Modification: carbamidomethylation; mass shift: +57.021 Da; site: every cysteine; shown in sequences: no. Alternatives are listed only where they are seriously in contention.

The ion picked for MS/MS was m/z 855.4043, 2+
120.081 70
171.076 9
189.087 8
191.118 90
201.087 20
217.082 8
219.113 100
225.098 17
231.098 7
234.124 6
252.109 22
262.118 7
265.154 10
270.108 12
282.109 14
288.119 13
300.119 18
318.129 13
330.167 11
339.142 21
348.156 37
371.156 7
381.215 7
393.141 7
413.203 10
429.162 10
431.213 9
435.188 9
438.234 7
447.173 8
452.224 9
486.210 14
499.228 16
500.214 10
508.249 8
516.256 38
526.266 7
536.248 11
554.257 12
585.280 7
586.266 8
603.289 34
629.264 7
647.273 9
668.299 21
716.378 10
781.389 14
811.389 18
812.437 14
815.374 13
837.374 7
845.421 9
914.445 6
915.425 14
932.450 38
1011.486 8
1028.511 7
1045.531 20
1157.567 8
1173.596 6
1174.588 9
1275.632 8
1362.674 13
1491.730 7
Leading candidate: FAESTEISELSHNFV (99%)
Modifications: none; Elemental formula: C76H112N18O27; Monoisotopic mass: 1708.7944 Da; Explained intensity: 76%; Bond coverage: 11 of 14; Neutral mass: 1708.794 Da
Fragment ions: 120.081 Imm-F; 171.076 int(ST-H2O); 189.087 int(ST); 191.118 a2+; 201.087 int(AE); 217.082 int(ES); 219.113 b2+; 225.098 int(SH); 231.098 int(TE); 234.124 int(NF-CO); 252.109 int(HN); 262.118 int(NF); 265.154 y2+; 270.108 int(AES-H2O); 288.119 int(AES); 300.119 int(EST-H2O); 318.129 int(EST); 330.167 int(EIS); 339.142 int(SHN); 348.156 b3+; 431.213 int(STEI); 435.188 b4+; 447.173 int(ESTE); 452.224 int(LSHN); 486.210 int(SHNF); 499.228 y4-NH3+; 516.256 y4+; 585.280 y5-H2O+; 586.266 y5-NH3+; 603.289 y5+; 647.273 b6-H2O+; 716.378 y6+; 845.421 y7+; 914.445 y8-H2O+; 915.425 y8-NH3+; 932.450 y8+; 1028.511 y9-NH3+; 1045.531 y9+; 1174.588 y10+; 1275.632 y11+

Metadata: Material from Homo sapiens was analysed. Ions fragmented via HCD.